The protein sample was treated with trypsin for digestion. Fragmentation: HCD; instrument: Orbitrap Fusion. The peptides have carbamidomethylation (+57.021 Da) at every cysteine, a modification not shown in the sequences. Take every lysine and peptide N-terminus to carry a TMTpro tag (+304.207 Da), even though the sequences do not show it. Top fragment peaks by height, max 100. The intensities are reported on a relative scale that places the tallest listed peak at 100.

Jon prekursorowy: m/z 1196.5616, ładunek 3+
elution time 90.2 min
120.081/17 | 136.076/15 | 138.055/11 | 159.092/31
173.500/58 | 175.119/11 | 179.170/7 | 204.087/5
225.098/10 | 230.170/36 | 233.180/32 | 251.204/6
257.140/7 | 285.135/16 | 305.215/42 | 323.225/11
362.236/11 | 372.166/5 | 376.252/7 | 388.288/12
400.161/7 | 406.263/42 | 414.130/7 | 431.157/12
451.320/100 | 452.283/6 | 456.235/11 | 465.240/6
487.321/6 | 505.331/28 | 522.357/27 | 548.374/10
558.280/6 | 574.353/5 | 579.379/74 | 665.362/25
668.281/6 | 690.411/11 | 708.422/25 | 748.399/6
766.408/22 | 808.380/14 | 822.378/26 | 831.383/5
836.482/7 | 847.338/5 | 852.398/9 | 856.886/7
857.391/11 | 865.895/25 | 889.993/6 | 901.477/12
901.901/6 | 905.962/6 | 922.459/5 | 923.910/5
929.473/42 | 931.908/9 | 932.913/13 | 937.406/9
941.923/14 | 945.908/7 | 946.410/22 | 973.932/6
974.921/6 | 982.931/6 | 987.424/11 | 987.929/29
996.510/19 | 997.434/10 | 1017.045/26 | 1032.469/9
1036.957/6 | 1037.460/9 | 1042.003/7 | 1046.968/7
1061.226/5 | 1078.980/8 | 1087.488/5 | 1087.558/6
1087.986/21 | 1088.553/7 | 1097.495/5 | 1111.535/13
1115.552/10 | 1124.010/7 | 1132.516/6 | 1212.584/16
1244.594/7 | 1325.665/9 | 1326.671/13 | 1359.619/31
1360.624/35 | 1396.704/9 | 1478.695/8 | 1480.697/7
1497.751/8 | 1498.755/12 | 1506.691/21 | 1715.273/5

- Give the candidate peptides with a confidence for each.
  TVCTYWEDFHSCTVTALTDCQEGAK, probability 99%

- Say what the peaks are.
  {"120.081": "immonium F", "136.076": "immonium Y", "159.092": "immonium W", "225.098": "internal HS", "257.140": "internal FH-28", "285.135": "internal FH", "305.215": "whole tag", "372.166": "internal FHS", "400.161": "internal DFH", "406.263": "b1", "431.157": "internal WED", "451.320": "y1", "487.321": "b2-18", "505.331": "b2", "522.357": "y2", "579.379": "y3", "665.362": "b3", "690.411": "y4-18", "708.422": "y4", "748.399": "b4-18", "766.408": "b4", "822.378": "b10^2", "836.482": "y5", "856.886": "b11-18^2", "857.391": "b11-18^2 isotope", "865.895": "b11^2", "901.477": "a5", "929.473": "b5", "945.908": "b12^2", "987.424": "b13-18^2", "996.510": "y6", "1036.957": "b14-18^2", "1037.460": "b14-18^2 isotope", "1087.488": "b15-18^2", "1087.558": "a6", "1088.553": "a6 isotope", "1111.535": "y7", "1115.552": "b6", "1212.584": "y8", "1244.594": "b7", "1325.665": "y9", "1326.671": "y9 isotope", "1359.619": "b8", "1360.624": "b8 isotope", "1396.704": "y10", "1478.695": "a9", "1497.751": "y11", "1498.755": "y11 isotope", "1506.691": "b9"}

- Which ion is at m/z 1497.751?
  At m/z 1497.751 the ion is y11, which denotes the last 11 residues (TALTDCQEGAK), charge 1+.

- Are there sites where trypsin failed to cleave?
  None were missed.